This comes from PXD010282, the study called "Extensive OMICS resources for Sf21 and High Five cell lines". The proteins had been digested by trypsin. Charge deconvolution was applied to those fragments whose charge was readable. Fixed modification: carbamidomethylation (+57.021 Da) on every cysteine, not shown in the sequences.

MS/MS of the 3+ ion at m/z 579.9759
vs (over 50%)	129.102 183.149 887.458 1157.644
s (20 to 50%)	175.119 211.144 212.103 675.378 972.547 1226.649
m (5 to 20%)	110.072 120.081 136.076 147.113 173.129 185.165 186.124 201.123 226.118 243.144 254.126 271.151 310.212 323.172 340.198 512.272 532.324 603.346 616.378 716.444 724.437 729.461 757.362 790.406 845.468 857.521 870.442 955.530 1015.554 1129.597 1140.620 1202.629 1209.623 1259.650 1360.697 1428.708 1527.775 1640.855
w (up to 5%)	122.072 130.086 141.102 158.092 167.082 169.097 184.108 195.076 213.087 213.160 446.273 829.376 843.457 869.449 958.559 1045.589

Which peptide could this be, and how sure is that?
  PLVSDPNKPDTQSLAR | 99%

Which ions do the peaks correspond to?
887.458 y8; 183.149 a2; 211.144 b2; 1226.649 y11; 175.119 y1; 212.103 PN internal; 675.378 y6; 340.198 PNK internal; 1015.554 y9; 1527.775 y14; 1209.623 y11-NH3; 790.406 y7; 173.129 SL-CO internal; 201.123 SL internal; 310.212 b3; 185.165 LV-CO internal; 1129.597 y10; 1428.708 y13; 512.272 b5; 243.144 NK internal; 1640.855 y15; 869.449 y8-H2O; 184.108 PN-CO internal; 446.273 y4; 213.160 LV internal; 158.092 y1-NH3; 213.087 DP internal

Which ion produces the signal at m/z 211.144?
m/z: 211.144 | Ion: b2 | Description: the first 2 residues (PL), charge 1+

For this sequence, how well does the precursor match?
The theoretical m/z is 579.9758, which gives an error of +0.1 ppm.